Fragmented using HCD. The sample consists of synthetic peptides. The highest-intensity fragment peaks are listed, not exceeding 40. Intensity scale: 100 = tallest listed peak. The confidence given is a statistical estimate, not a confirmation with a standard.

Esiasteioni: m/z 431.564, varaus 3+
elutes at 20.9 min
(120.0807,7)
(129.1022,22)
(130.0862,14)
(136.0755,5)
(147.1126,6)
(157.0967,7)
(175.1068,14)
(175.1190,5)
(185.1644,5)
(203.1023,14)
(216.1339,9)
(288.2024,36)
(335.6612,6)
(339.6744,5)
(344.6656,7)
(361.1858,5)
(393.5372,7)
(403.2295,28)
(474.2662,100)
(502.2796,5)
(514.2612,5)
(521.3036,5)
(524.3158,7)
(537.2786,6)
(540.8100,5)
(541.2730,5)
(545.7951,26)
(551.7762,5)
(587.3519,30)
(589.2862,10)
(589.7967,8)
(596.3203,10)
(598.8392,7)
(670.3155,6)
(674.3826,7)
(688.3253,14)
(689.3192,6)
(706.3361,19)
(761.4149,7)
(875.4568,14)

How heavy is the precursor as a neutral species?
Computed: 1291.670 Da. Method: (m/z − 1.00728) × 3.

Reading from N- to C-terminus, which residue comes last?
Arginine, R.

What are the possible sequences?
TTSKNSSIADLR (prob. 99%)

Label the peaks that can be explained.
{"y4": 474.2662, "y2": 288.2024, "y5": 587.3519, "y3": 403.2295, "y10 2+": 545.7951, "b7": 706.3361, "b7-H2O": 688.3253, "a2": 175.1068, "b2": 203.1023, "y8": 875.4568, "y11 2+": 596.3203, "int(SK)": 216.1339, "b7-H2O 2+": 344.6656, "y7": 761.4149, "y6": 674.3826, "y10-NH3 2+": 537.2786, "y1": 175.1190, "y9 2+": 502.2796, "b5-H2O": 514.2612}

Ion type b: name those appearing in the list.
b2 and b7.

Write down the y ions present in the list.
y1, y2, y3, y4, y5, y6, y7, y8, y9, y10 and y11.

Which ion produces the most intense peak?
For m/z 474.2662, the assignment is y4: the last 4 residues (ADLR), charge 1+.

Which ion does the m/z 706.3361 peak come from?
At m/z 706.3361: b7, corresponding to the first 7 residues (TTSKNSS), charge 1+.